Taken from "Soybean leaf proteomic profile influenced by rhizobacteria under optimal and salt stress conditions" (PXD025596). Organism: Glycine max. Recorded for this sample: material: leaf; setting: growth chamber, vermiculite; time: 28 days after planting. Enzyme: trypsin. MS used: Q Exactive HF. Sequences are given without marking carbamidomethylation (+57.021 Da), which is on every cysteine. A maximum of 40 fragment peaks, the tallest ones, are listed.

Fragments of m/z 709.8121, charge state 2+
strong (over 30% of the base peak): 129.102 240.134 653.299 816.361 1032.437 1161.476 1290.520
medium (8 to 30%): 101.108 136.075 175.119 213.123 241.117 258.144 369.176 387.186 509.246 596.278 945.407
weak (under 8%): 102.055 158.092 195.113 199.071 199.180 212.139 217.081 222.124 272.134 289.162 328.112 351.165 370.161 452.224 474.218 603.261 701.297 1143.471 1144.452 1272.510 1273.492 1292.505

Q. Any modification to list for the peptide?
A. None.

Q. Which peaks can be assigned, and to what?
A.
- 816.36: y8
- 1161.48: y11
- 1290.52: y12
- 653.30: y7
- 1032.44: y10
- 240.13: b2-H2O
- 945.41: y9
- 258.14: b2
- 101.11: a1
- 175.12: y1
- 509.25: y5
- 387.19: b3
- 369.18: b3-H2O
- 136.08: Y immonium
- 596.28: y6
- 241.12: b2-NH3
- 1143.47: y11-H2O
- 289.16: y3
- 1272.51: y12-H2O
- 272.13: y3-NH3
- 370.16: b3-NH3
- 158.09: y1-NH3
- 102.06: E immonium
- 217.08: int. ES
- 199.07: int. ES-H2O
- 603.26: b5
- 701.30: prec-NH3 2+
- 1144.45: y11-NH3
- 1273.49: y12-NH3
- 474.22: b4
- 452.22: y4

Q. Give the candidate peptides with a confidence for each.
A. {"KEESEYGSGYGGR": "very high, 99%"}

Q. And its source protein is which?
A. Uncharacterized protein (GLYMA_13G061100, A0A0R0GW88), residues 197 to 209; the same sequence is also encoded elsewhere (other genes: 1).

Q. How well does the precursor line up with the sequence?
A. Calculated m/z: 709.8128; error: -0.9 ppm.